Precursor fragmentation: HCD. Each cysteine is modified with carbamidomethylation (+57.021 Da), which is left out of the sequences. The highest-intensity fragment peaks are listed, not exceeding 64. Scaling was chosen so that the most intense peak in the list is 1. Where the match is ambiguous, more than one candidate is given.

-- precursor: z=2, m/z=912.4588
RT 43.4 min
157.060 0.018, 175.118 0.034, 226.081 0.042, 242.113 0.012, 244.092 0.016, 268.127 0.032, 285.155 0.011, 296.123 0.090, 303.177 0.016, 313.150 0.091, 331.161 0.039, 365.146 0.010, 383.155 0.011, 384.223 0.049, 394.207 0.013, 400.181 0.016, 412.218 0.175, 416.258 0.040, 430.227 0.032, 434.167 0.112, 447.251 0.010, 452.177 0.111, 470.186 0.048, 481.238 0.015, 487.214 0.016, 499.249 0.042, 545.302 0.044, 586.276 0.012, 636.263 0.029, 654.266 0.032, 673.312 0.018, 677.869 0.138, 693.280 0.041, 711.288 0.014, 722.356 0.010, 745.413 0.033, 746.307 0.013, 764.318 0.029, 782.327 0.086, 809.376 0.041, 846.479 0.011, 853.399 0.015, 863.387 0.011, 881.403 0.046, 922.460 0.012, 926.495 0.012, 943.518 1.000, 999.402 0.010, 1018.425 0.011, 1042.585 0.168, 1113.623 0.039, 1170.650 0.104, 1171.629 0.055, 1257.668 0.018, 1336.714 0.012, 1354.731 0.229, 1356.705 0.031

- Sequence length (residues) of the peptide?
  Residues: 18.

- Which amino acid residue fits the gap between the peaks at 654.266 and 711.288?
  The peaks are 57.022 apart, matching glycine (G) with residue mass 57.021.

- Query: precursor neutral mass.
  Taking the proton mass 1.00728 off the m/z and then multiplying by 2 gives 1822.903 Da.

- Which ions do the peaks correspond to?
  {"y(1)": 175.118, "y(2)": 303.177, "y(3)": 416.258, "y(4)": 545.302, "y(6)": 745.413, "y(8)": 943.518, "y(9)": 1042.585, "y(10)": 1113.623, "y(11)": 1170.650, "y(12)": 1257.668, "y(13)": 1354.731, "y(13)^2": 677.869, "b(3)": 296.123, "b(4)": 383.155, "b(5)": 470.186, "b(7)": 654.266, "b(8)": 711.288, "b(9)": 782.327, "b(10)": 881.403, "y(8)-NH3": 926.495, "y(13)-H2O": 1336.714, "b(4)-H2O": 365.146, "b(5)-H2O": 452.177, "b(7)-H2O": 636.263, "b(8)-H2O": 693.280, "b(9)-H2O": 764.318, "b(10)-H2O": 863.387, "a(3)": 268.127, "a(10)": 853.399, "internal-PSG": 242.113, "internal-PSGA": 313.150, "internal-PSGAV": 412.218}

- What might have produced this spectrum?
  [Gln->pyro-Glu]-QPSSSPSGAVPTSLELQR - 0.99

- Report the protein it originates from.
  Tectonic-3 (TCTN3, Q6NUS6), residues 23 to 40.

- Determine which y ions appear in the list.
  y1, y2, y3, y4, y6, y8, y9, y10, y11, y12 and y13.